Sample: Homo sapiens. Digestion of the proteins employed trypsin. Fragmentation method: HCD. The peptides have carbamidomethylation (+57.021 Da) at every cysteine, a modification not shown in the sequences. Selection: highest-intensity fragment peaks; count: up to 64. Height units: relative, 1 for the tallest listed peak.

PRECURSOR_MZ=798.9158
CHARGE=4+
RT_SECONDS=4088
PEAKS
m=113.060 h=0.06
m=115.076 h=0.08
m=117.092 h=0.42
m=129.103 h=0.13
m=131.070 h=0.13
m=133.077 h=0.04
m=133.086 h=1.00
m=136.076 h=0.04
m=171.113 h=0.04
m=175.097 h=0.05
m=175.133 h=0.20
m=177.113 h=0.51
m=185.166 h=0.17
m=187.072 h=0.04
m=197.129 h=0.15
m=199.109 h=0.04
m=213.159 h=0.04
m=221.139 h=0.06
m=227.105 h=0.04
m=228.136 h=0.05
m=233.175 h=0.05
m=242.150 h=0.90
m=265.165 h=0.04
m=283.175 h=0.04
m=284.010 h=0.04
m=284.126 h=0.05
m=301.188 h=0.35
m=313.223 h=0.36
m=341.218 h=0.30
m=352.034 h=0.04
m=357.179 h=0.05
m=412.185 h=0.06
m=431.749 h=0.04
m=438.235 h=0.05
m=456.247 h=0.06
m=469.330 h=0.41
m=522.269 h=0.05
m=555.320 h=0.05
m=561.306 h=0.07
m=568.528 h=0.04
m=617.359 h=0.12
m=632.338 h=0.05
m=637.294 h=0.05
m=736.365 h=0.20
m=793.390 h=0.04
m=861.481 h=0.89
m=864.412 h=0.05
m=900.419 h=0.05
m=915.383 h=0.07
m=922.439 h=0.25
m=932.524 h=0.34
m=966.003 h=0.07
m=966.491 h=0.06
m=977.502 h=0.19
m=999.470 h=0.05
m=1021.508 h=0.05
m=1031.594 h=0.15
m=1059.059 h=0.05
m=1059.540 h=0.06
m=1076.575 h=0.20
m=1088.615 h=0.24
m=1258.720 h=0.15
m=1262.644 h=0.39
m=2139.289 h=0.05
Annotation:
301.188: y3 +PGK
617.359: y6 +STK
861.481: y8 +PF
932.524: y9 +A
1031.594: y10 +V
1088.615: y11 +G
1258.720: y13 +GL
966.003: y19^2
242.150: b3 +AGL
341.218: b4 +V
456.247: b5 +D
555.320: b6 +V
864.412: b9 +DGH
977.502: b10 +L
1076.575: b11 +V
1262.644: b13 +GE
129.103: y1-18
283.175: y3-18
1021.508: y20-18^2
438.235: b5-18
313.223: a4
171.113: internal GL
185.166: internal LV-28
187.072: internal GE
199.109: internal EP-28
213.159: internal LV
227.105: internal EP
228.136: internal GLG
284.126: internal GEP
412.185: internal PEGQ
561.306: internal PFSTK
Ranking:
1. AGLVDVDGHLVGEPEGQNFGLGVAPFSTKPGK - 0.90
Elemental formula: C143H222N38O45
Theoretical neutral mass: 3191.6251 Da
Precursor mass error: +2.8 ppm
Share of listed intensity explained: 56%
Bond coverage: 15 of 31
Protein match: Kinesin-like protein KIF9 (KIF9, Q9HAQ2)
Taxon: Homo sapiens
Precursor neutral mass: 3191.634 Da
Residues whose order the peaks leave open: A1-L3, D7-H9, G12-E13, P14-F19, G20-L21, P25-F26, S27-K29, P30-K32